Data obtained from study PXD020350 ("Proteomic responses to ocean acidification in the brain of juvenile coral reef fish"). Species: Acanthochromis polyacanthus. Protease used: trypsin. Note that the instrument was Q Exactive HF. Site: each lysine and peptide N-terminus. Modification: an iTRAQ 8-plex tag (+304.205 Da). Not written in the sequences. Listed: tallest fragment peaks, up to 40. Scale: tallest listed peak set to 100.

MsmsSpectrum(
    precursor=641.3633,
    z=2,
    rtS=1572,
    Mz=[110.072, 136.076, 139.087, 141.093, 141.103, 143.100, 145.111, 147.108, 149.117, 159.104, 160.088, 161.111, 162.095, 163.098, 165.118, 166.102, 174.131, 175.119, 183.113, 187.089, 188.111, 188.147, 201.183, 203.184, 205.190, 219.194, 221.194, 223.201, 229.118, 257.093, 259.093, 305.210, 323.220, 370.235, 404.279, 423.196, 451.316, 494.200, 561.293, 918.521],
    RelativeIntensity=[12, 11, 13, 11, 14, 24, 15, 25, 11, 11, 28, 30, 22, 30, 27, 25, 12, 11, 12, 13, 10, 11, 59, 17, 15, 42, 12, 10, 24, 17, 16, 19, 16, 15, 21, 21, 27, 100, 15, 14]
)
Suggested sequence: VTGSSVTVEV
Estimated confidence: about even
Neutral mass: 1280.712 Da
Fragment ions: y2-H2O 229.118, cleaved tag 305.210, b1 404.279, b7-H2O 918.521